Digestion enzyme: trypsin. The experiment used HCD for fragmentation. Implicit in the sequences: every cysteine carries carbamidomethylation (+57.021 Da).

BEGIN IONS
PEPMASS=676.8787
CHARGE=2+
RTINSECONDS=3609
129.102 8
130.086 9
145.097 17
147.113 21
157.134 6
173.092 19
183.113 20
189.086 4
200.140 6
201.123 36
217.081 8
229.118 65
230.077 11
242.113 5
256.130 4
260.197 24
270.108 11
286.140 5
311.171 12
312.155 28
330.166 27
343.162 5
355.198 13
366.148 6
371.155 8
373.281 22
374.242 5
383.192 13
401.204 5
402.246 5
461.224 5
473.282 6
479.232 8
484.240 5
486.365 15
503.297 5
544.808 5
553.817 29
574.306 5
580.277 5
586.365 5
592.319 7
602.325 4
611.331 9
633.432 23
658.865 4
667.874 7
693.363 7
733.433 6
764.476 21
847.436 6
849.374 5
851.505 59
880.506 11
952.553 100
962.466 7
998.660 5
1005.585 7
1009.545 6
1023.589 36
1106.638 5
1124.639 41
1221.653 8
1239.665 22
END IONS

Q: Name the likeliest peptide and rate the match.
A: LDTATSMFLLLK [confident]

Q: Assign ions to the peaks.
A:
129.102  y1-H2O
130.086  y1-NH3
145.097  int TA-CO
147.113  y1
173.092  int TA
189.086  int TS
201.123  a2
217.081  int DT
229.118  b2
260.197  y2
312.155  b3-H2O
330.166  b3
366.148  int SMF
373.281  y3
374.242  int FLL
383.192  b4-H2O
401.204  b4
479.232  int SMFL
484.240  b5-H2O
486.365  y4
503.297  y9-H2O^2
553.817  y10-H2O^2
611.331  y11-H2O^2
633.432  y5
667.874  p-H2O^2
764.476  y6
849.374  b8-H2O
851.505  y7
952.553  y8
962.466  b9-H2O
1005.585  y9-H2O
1023.589  y9
1124.639  y10
1221.653  y11-H2O
1239.665  y11